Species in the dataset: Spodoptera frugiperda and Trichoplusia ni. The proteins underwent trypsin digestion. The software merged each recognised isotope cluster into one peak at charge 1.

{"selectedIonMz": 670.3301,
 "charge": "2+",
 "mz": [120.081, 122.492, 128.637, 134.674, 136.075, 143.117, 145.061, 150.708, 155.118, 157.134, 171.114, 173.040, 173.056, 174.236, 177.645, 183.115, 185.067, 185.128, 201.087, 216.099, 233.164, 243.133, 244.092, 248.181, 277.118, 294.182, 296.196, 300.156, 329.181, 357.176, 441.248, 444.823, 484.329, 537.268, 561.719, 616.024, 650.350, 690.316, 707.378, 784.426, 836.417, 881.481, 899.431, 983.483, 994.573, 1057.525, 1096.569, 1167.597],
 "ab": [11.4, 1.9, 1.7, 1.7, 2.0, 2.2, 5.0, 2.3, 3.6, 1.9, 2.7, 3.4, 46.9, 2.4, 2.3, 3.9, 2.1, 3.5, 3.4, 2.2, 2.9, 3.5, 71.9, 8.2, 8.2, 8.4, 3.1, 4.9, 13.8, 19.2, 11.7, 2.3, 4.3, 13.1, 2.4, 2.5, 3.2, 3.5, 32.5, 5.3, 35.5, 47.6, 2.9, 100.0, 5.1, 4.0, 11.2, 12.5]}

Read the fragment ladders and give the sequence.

The precursor appears at m/z 670.3301 with charge 2+; its neutral mass is 1338.646 Da.

y ions, from the C-terminus, starting at water plus a proton (19.018):
y2 294.182: +275.164 = maybe F + K; order not shown
y4 537.268: +243.086 = maybe D + Q, or E + N, or G + W; order not shown
y5 650.350: +113.082 = L/I
y6 707.378: +57.028 = G
y7 836.417: +129.039 = E
y8 983.483: +147.066 = F
y9 1096.569: +113.086 = L/I
y10 1167.597: +71.028 = A
Spacing between the final y ion and MH+: 172.06 = maybe D + G; order not shown

The b series is read from the N-terminus and starts from a proton (1.007):
b 173.056: +172.049 = maybe D + G; order not shown
b 244.092: +71.036 = A
b 357.176: +113.084 = L/I
b 690.316: +333.140 = maybe F + W; order not shown

From these steps alone: (172.049 Da)ALFEGL(243.086 Da)(275.164 Da). L stands for leucine or isoleucine, which have the same mass.

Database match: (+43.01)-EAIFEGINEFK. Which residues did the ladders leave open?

172.049 Da is (+43.01)-E, whose residues add up to 172.048.
243.086 Da is NE, whose residues add up to 243.086.
275.164 Da is FK, whose residues add up to 275.163.
Peptide mass: 1338.646 Da (calculated).

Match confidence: 90%
Fragment ions: 120.081: immonium F | 143.117: int. GI-CO | 145.061: a1 | 157.134: int. AI-CO | 171.114: int. GI | 173.056: b1 | 185.128: int. AI | 216.099: a2 | 244.092: b2 | 277.118: int. FE | 294.182: y2 | 300.156: int. EGI | 329.181: a3 | 357.176: b3 | 537.268: y4 | 650.350: y5 | 690.316: b6 | 707.378: y6 | 836.417: y7 | 899.431: b8-H2O | 983.483: y8 | 1096.569: y9 | 1167.597: y10